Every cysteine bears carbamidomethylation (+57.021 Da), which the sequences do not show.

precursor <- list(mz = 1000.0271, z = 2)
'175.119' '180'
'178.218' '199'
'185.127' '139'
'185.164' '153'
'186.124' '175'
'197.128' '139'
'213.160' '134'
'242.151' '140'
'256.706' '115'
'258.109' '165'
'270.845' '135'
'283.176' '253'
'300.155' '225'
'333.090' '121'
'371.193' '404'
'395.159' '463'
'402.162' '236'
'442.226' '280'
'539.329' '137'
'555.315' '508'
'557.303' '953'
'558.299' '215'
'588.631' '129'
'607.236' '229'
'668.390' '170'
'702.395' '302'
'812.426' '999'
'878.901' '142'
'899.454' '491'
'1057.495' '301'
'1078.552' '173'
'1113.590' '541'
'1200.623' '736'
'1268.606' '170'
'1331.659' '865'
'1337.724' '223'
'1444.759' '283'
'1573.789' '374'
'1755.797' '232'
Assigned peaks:
| m/z | ion |
|---|---|
| 175.119 | y1+ +R |
| 557.303 | y5+ |
| 812.426 | y8+ +PSA |
| 899.454 | y9+ +S |
| 1113.590 | y11+ +LT |
| 1200.623 | y12+ +S |
| 1331.659 | y13+ +M |
| 1444.759 | y14+ +I |
| 1573.789 | y15+ +E |
| 185.127 | b2+ +LA |
| 555.315 | b5+ +IQE |
| 668.390 | b6+ +I |
| 242.151 | internal-IQ |
| 258.109 | internal-QE |
| 371.193 | internal-IQE |
Match: LAIQEIMSLTSPSAPPTSR
Reliability: 99%
Elemental formula: C86H147N23O29S | Mass error: -3.0 ppm | Matched intensity: 59% | Backbone bonds with an ion: 10 of 18 | Order taken from the database: L1-A2, I3-Q4, L9-T10, P12-A14, P15-S18

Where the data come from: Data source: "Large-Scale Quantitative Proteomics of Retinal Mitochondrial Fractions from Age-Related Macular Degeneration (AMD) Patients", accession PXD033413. Source species: Homo sapiens. The sample: material: retinal pigment epithelium, organelle-enriched fraction; clinical group: early AMD (Minnesota Grading System stage 2). Proteins were cut into peptides with trypsin. Analysis was carried out on Orbitrap Fusion Lumos.